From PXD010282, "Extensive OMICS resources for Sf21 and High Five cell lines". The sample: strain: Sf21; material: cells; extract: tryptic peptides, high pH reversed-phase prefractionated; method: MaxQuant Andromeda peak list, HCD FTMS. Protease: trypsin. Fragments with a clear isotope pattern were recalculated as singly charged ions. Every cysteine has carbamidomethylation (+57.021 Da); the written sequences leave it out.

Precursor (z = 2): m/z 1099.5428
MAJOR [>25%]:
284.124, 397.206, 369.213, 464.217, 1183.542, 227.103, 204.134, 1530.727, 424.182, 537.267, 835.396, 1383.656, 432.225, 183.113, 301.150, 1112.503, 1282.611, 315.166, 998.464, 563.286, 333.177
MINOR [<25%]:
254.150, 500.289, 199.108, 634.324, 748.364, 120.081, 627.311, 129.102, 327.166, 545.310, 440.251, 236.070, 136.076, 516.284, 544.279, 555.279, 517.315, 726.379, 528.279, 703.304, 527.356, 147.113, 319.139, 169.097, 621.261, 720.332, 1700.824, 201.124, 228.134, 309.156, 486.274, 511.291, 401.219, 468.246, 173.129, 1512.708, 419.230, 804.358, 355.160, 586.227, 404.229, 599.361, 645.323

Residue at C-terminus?
The residue is lysine (K).

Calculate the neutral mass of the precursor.
2197.071 Da, calculated as (m/z − 1.00728) × 2.

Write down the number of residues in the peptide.
Number of residues: 21.

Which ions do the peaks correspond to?
y1 +K 147.113
y2 +G 204.134
y3 +E 333.177
y4 +M 464.217
y5 +V 563.286
y6 +A 634.324
y7 +N 748.364
y8 +S 835.396
y9 +Y 998.464
y10 +N 1112.503
y11 +A 1183.542
y12 +V 1282.611
y13 +T 1383.656
y14 +F 1530.727
y16 +GI 1700.824
b2 +IS 201.124
b4 +AP 369.213
b6 +EG 555.279
y1-18 129.102
y3-18 315.166
y14-18 1512.708
b2-18 183.113
b3-18 254.150
b6-18 537.267
a2 173.129
internal-AP 169.097
internal-PE-28 199.108
internal-PE 227.103
internal-PEG 284.124
internal-APEG 355.160
internal-PEGI 397.206
internal-GIFT 419.230
internal-PEGIF 544.279
internal-PEGIFT 645.323
imm. F 120.081
imm. Y 136.076

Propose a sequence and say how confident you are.
ISAPEGIFTVANYSNAVMEGK
ID confidence: 0.99
Other contenders: -

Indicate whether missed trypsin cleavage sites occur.
Count: 0.

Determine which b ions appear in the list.
b2, b4 and b6.